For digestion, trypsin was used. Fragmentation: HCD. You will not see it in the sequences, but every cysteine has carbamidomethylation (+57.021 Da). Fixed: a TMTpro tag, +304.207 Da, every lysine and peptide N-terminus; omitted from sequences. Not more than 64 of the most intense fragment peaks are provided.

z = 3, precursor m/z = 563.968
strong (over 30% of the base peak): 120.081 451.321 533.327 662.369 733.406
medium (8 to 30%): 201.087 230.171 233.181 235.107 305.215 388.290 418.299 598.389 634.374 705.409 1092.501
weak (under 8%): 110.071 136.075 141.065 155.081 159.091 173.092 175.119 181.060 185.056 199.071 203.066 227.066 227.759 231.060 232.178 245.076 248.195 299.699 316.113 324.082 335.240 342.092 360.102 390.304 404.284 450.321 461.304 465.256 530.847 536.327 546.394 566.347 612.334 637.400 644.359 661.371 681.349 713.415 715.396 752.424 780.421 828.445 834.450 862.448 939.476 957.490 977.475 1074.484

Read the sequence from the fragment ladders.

With a charge of 3+, the precursor at m/z 563.968 amounts to 1688.882 Da as a neutral molecule.

y series (read from the C-terminus; start 19.018, water plus a proton):
y1 451.321: +432.303 = K(+304.21)
y2 598.389: +147.068 = F
y3 713.415: +115.026 = D
y4 828.445: +115.030 = D
y5 957.490: +129.045 = E
Remaining mass between the last y ion and MH+: 732.40 = a gap of unknown composition

b series read N-terminus first; origin at a proton (1.007):
b1 418.299: +417.292 = L/I with the terminal +304.21
b2 533.327: +115.028 = D
b3 662.369: +129.042 = E
b4 733.406: +71.037 = A
b5 862.448: +129.042 = E
b6 977.475: +115.027 = D
b7 1092.501: +115.026 = D
Subtract the last b ion from the whole peptide (MH+, less water): 579.38 = a gap consistent with F + K(+304.21)

Sequence matched: LDEAEDDFK (theoretical mass 1688.875 Da). Caveat: nothing in these steps tells L from I.

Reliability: 0.99
Annotated peaks: 120.08 immonium F, 173.09 int EA-CO, 201.09 int EA, 203.07 int DD-CO, 227.07 int DE-H2O, 231.06 int DD, 245.08 int DE, 299.70 y2²⁺, 305.22 cleaved tag, 316.11 int DEA, 342.09 int EDD-H2O, 360.10 int EDD, 390.30 a1, 418.30 b1, 451.32 y1, 533.33 b2, 598.39 y2, 634.37 a3, 644.36 b3-H2O, 662.37 b3, 705.41 a4, 713.42 y3, 715.40 b4-H2O, 733.41 b4, 828.45 y4, 834.45 a5, 862.45 b5, 939.48 y5-H2O, 957.49 y5, 977.48 b6, 1074.48 b7-H2O, 1092.50 b7